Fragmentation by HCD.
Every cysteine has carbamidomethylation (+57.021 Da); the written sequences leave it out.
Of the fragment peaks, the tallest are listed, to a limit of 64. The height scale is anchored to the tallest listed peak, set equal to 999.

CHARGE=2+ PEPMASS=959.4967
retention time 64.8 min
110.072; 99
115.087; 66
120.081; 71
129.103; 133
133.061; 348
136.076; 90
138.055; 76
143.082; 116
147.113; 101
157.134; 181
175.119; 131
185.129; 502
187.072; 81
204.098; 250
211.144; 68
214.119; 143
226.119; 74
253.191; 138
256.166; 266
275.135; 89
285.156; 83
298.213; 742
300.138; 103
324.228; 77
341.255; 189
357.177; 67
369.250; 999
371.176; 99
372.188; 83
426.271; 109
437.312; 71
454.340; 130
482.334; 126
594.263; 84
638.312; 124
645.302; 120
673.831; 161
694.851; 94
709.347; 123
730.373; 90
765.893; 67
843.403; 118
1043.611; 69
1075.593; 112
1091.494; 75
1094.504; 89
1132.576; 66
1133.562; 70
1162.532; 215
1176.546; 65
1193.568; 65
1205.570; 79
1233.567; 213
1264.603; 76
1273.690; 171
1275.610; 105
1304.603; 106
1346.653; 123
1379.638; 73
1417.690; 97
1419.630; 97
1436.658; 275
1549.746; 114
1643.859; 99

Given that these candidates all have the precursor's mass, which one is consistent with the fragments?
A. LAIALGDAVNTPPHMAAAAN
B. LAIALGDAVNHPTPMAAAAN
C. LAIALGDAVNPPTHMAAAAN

LAIALGDAVNHPTPMAAAAN, choice B.

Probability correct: 99%
Peaks accounted for: imm. H 110.072 | int. AA-CO 115.087 | y1 133.061 | int. AA 143.082 | a2 157.134 | b2 185.129 | y2-NH3 187.072 | y2 204.098 | int. VN 214.119 | int. AIA 256.166 | y3 275.135 | int. AVN 285.156 | b3 298.213 | int. PMA 300.138 | a4 341.255 | int. ALGD 357.177 | b4 369.250 | int. PMAA 371.176 | a5 454.340 | b5 482.334 | y7 645.302 | y9 843.403 | b11 1075.593 | y11 1094.504 | y12-NH3 1176.546 | y12 1193.568 | y13 1264.603 | b13 1273.690 | y14 1379.638 | y15-NH3 1419.630 | y15 1436.658 | y16 1549.746 | b17 1643.859